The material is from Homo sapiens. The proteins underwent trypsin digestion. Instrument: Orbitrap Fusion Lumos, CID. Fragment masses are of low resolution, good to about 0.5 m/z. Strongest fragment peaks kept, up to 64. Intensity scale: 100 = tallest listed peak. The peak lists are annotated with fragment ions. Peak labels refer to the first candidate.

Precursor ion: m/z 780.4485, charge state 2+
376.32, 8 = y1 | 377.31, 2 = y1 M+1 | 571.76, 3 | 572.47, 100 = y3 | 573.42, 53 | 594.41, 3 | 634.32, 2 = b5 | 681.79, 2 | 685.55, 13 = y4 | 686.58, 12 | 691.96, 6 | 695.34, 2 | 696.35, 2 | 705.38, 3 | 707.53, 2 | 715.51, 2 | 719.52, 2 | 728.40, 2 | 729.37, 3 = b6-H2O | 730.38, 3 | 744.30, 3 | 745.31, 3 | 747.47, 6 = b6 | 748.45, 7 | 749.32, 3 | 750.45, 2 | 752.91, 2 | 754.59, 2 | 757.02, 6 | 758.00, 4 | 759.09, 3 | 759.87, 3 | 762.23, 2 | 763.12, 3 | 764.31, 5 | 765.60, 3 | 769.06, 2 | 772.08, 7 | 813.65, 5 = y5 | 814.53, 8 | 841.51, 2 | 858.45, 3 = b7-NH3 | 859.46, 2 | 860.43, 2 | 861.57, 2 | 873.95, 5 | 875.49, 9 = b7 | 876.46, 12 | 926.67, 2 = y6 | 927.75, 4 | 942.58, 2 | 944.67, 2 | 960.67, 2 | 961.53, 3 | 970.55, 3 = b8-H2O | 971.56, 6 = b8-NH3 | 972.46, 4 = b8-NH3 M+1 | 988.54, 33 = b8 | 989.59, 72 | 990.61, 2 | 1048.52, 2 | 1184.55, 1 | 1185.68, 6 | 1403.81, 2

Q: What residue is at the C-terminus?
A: K = lysine.

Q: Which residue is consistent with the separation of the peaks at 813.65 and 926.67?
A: Observed 113.02, residue mass 113.08, matched to leucine or isoleucine (L/I).

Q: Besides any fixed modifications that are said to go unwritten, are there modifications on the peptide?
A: Yes, the peptide bears a TMT 6/10/11-plex tag on K11.

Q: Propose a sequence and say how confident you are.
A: FIEDELQIPVK[+229.1629]
Confidence: high, 99%

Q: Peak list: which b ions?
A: b5, b6, b7 and b8.

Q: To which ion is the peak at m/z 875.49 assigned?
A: The m/z 875.49 peak is b7, meaning the first 7 residues (FIEDELQ), charge 1+.

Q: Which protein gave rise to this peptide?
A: Adenylosuccinate synthetase isozyme 2 (ADSS2, P30520), residues 431 to 441.